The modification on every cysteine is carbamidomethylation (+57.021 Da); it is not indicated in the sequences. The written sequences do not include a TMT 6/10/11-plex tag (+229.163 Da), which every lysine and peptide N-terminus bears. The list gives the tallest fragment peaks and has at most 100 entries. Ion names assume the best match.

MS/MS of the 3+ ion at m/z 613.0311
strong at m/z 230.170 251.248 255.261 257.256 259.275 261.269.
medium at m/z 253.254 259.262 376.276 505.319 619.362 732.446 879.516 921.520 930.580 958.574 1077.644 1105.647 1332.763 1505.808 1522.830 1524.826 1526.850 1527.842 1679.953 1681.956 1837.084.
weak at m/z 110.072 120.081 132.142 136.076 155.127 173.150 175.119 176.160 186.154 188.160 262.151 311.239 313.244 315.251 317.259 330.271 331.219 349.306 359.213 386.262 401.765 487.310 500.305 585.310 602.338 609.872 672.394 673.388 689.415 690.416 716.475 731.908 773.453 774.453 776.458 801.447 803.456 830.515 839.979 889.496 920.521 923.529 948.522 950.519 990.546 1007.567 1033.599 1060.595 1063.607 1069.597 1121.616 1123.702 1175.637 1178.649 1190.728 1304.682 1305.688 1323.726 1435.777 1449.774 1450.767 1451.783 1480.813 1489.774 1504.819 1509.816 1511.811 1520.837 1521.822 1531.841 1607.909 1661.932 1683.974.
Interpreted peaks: y1 +K (376.276); y2 +E (505.319); y3 +N (619.362); y4 +L (732.446); y5 +F (879.516); y6 +Q (1007.567); y7 +N (1121.616); b1 +E (359.213); b2 +K (716.475); b3 +N (830.515); b4 +Q (958.574); b5 +F (1105.647); b6^2 +L (609.872); b7 +N (1332.763); y2-H2O (487.310); y3-NH3 (602.338); y6-NH3 (990.546); a1 (331.219); a4 (930.580); a5 (1077.644); prec (1837.084); F immonium (120.081); tag ion (230.170)
Top hit: EKNQFLNEK [90%]
Calculated monoisotopic mass: 1836.0714 Da | Precursor error: +0.0 ppm | Explained intensity: 23% | Backbone bonds with an ion: 8 of 8 | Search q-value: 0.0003 | Protein match: PID domain-containing protein (MGAL_10B082430, A0A8B6CF89) | Observed mass: 1836.071 Da | Stretches of unproven order: none

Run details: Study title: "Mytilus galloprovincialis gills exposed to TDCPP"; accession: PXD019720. Sample from Mytilus galloprovincialis. Sample conditions: run type: fraction series; material: gills; mixed conditions: control, solvent control (acetone) and TDCPP 10 µg/L at 7 and 28 days; extract: high pH reversed-phase peptide fraction; fraction: fraction 5. Proteins were subjected to digestion with trypsin. The peptides were measured on LTQ Orbitrap Elite.